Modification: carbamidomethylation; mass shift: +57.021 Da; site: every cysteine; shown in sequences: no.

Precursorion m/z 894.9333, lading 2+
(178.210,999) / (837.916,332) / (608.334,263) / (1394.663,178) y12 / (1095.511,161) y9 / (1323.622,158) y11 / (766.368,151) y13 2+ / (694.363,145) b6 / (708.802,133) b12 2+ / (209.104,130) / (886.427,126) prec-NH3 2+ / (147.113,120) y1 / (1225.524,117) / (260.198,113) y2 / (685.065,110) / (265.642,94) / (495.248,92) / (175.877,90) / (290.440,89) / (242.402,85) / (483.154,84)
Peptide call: KEHAVEGDCDFQLLK
Confidence: almost certain
PTMs: only the fixed ones | Elemental formula: C77H121N21O26S | Precursor mass error: +0.5 ppm | Precursor neutral mass: 1787.852 Da | Stretches of unproven order: K1-E2, V5-E6, G7-Q12

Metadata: This sample is of Macaca mulatta origin. Aged female rhesus monkeys received a cortical injury to the hand area of primary motor cortex and were given intravenous vehicle (PBS) or mesenchymal stromal cell-derived extracellular vesicles; brain tissue, CSF and plasma proteomes were profiled over time. These runs are depleted plasma collected 14 days after injury, before the second infusion, from six monkeys. Conditions of this sample: material: depleted plasma; health: cortical injury of primary motor cortex; time: 14 days after injury (before second infusion). Cleavage enzyme: trypsin. Fragmentation: HCD; instrument: Orbitrap Fusion Lumos.